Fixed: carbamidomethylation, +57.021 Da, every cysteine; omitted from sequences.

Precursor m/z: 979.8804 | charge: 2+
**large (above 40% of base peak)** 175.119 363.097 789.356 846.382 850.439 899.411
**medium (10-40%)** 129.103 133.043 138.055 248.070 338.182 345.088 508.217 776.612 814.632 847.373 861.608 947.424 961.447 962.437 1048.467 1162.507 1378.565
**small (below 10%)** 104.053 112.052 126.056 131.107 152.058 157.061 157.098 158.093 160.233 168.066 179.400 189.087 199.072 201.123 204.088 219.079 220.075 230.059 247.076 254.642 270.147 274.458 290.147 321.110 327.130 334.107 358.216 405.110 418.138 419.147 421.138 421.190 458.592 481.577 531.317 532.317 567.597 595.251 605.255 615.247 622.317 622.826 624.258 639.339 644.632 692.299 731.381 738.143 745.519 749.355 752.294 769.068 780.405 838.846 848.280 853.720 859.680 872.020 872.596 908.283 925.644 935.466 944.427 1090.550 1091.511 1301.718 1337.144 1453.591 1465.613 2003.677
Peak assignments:
ion	m/z
M immonium	104.05
a1	133.04
y1-NH3	158.09
y1	175.12
int MS	219.08
a2	220.08
b2-H2O	230.06
int DM	247.08
b2	248.07
y2	290.15
int SDM	334.11
b3-H2O	345.09
b3	363.10
int SDMS	421.14
y3	421.19
y4	508.22
y5	595.25
int PPSSMD	615.25
y6	692.30
y7	789.36
y8	846.38
y9	947.42
y10	1048.47
y11	1162.51
y13	1378.57
y14	1465.61
Possible identities:
1) CSDMSSENTTGPPSSMDR, confident, 99%
Modified residues: only the fixed ones; Monoisotopic mass: 1957.7452 Da; Error: +0.5 ppm; Matched intensity: 44%; Backbone bonds with an ion: 15 of 17; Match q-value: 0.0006; Taxon: Homo sapiens; Observed mass: 1957.746 Da; Stretches of unproven order: C1-S2, S6-E7

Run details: Derived from Homo sapiens. The study maps chromatin-bound STAG1 (SA1) interaction partners in HCT116 cells with and without acute auxin-induced RAD21 (cohesin) degradation. SA1 immunoprecipitations from untreated, auxin-treated, control siRNA and SA1 siRNA cells, plus IgG mock pulldowns, were compared by label-free quantification in three biological replicates. Conditions of this sample: strain: HCT116 RAD21-mAID-mClover OsTIR1; material: chromatin-bound protein immunoprecipitate. Peptides were produced with trypsin as the protease. Instrument: Q Exactive. Fragment peaks have been charge-reduced to 1+ wherever their charge could be determined.